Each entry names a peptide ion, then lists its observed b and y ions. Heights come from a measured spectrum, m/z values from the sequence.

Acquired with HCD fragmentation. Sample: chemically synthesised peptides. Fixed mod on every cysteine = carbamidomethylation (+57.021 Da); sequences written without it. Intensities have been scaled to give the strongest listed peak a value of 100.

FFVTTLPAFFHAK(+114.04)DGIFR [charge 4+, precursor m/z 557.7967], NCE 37
moz=175.119; I=23; id=y1+
moz=295.144; I=67; id=b2+
moz=322.187; I=13; id=y2+
moz=394.213; I=17; id=b3+
moz=425.233; I=4; id=y6++
moz=451.235; I=3; id=y10+++
moz=460.751; I=4; id=y7++
moz=492.293; I=100; id=y4+
moz=495.260; I=4; id=b4+
moz=507.265; I=26; id=y12+++
moz=529.281; I=78; id=y8++
moz=596.308; I=7; id=b5+
moz=602.815; I=32; id=y9++
moz=607.320; I=64; id=y5+
moz=676.349; I=48; id=y10++
moz=711.867; I=64; id=y11++
moz=760.394; I=90; id=y12++
moz=849.458; I=44; id=y6+
moz=920.495; I=85; id=y7+
moz=1057.554; I=47; id=y8+
moz=1204.622; I=17; id=y9+
moz=1351.691; I=5; id=y10+

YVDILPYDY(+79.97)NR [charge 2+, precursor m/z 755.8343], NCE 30
moz=175.119; I=3; id=y1+
moz=263.139; I=9; id=b2+
moz=378.166; I=42; id=b3+
moz=454.171; I=7; id=y6++
moz=491.250; I=15; id=b4+
moz=532.192; I=8; id=y3+
moz=647.219; I=2; id=y4+
moz=810.282; I=6; id=y5+
moz=907.335; I=100; id=y6+
moz=1020.419; I=18; id=y7+
moz=1133.503; I=3; id=y8+
moz=1248.530; I=13; id=y9+

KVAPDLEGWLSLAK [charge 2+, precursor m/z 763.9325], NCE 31
moz=147.113; I=15; id=y1+
moz=218.150; I=23; id=y2+
moz=228.171; I=13; id=b2+
moz=299.208; I=47; id=b3+
moz=331.234; I=9; id=y3+
moz=418.266; I=16; id=y4+
moz=498.761; I=1; id=b9++
moz=511.287; I=7; id=b5+
moz=531.350; I=11; id=y5+
moz=555.303; I=1; id=b10++
moz=598.819; I=5; id=b11++
moz=614.832; I=28; id=y11++
moz=624.372; I=4; id=b6+
moz=650.351; I=38; id=y12++
moz=717.429; I=5; id=y6+
moz=753.414; I=6; id=b7+
moz=774.451; I=28; id=y7+
moz=810.436; I=4; id=b8+
moz=903.493; I=18; id=y8+
moz=996.515; I=8; id=b9+
moz=1016.578; I=18; id=y9+
moz=1109.599; I=7; id=b10+
moz=1131.604; I=14; id=y10+
moz=1196.631; I=10; id=b11+
moz=1228.657; I=100; id=y11+
moz=1299.694; I=57; id=y12+
moz=1309.715; I=5; id=b12+
moz=1380.752; I=8; id=b13+
moz=1398.763; I=17; id=y13+

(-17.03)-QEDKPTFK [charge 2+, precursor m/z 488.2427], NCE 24
moz=147.113; I=30; id=y1+
moz=241.082; I=7; id=b2+
moz=294.181; I=14; id=y2+
moz=310.692; I=36; id=y5++
moz=356.109; I=6; id=b3+
moz=368.205; I=32; id=y6++
moz=395.229; I=5; id=y3+
moz=484.204; I=14; id=b4+
moz=492.282; I=100; id=y4+
moz=581.257; I=3; id=b5+
moz=620.377; I=9; id=y5+
moz=682.304; I=8; id=b6+
moz=735.404; I=5; id=y6+
moz=829.373; I=20; id=b7+

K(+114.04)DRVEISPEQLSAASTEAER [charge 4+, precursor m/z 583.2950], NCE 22
moz=175.119; I=3; id=y1+
moz=303.148; I=3; id=y5++
moz=304.162; I=3; id=y2+
moz=346.664; I=6; id=y6++
moz=375.199; I=10; id=y3+
moz=382.183; I=3; id=y7++
moz=390.203; I=2; id=b9+++
moz=417.701; I=6; id=y8++
moz=428.238; I=4; id=b6++
moz=432.890; I=21; id=b10+++
moz=461.217; I=10; id=y9++
moz=470.584; I=20; id=b11+++
moz=471.754; I=12; id=b7++
moz=499.595; I=30; id=b12+++
moz=504.241; I=21; id=y4+
moz=517.759; I=6; id=y10++
moz=520.280; I=3; id=b8++
moz=523.274; I=9; id=b13+++
moz=546.953; I=20; id=b14+++
moz=575.964; I=7; id=b15+++
moz=584.801; I=22; id=b9++
moz=605.289; I=30; id=y5+
moz=648.831; I=100; id=b10++
moz=692.321; I=72; id=y6+
moz=705.373; I=41; id=b11++
moz=742.384; I=5; id=b5+
moz=748.889; I=20; id=b12++
moz=763.358; I=52; id=y7+
moz=784.407; I=26; id=b13++
moz=819.926; I=13; id=b14++
moz=834.395; I=28; id=y8+
moz=855.468; I=8; id=b6+
moz=921.427; I=30; id=y9+
moz=942.500; I=10; id=b7+
moz=1034.511; I=5; id=y10+

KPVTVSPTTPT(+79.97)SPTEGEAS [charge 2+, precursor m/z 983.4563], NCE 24
moz=177.087; I=4; id=y2+
moz=325.223; I=11; id=b3+
moz=525.340; I=38; id=b5+
moz=612.372; I=45; id=b6+
moz=690.294; I=28; id=y7+
moz=802.384; I=20; id=b15++
moz=810.472; I=15; id=b8+
moz=830.895; I=8; id=b16++
moz=895.416; I=47; id=b17++
moz=911.520; I=100; id=b9+
moz=930.935; I=56; id=b18++
moz=1055.393; I=66; id=y10+
moz=1276.618; I=13; id=b12+
moz=1354.541; I=18; id=y13+
moz=1441.573; I=15; id=y14+

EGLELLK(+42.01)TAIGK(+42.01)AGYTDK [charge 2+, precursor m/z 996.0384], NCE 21
moz=147.113; I=2; id=y1+
moz=262.140; I=4; id=y2+
moz=300.155; I=2; id=b3+
moz=363.187; I=20; id=y3+
moz=429.198; I=7; id=b4+
moz=526.251; I=7; id=y4+
moz=542.282; I=14; id=b5+
moz=583.272; I=27; id=y5+
moz=654.309; I=32; id=y6+
moz=655.366; I=21; id=b6+
moz=725.401; I=2; id=y13++
moz=824.415; I=18; id=y7+
moz=825.472; I=33; id=b7+
moz=846.464; I=4; id=y15++
moz=881.436; I=100; id=y8+
moz=926.519; I=14; id=b8+
moz=994.520; I=44; id=y9+
moz=997.556; I=22; id=b9+
moz=1065.557; I=42; id=y10+
moz=1110.641; I=36; id=b10+
moz=1166.605; I=72; id=y11+
moz=1336.711; I=43; id=y12+
moz=1337.767; I=26; id=b12+
moz=1408.805; I=11; id=b13+
moz=1449.795; I=22; id=y13+
moz=1465.826; I=3; id=b14+
moz=1562.879; I=10; id=y14+
moz=1628.889; I=7; id=b15+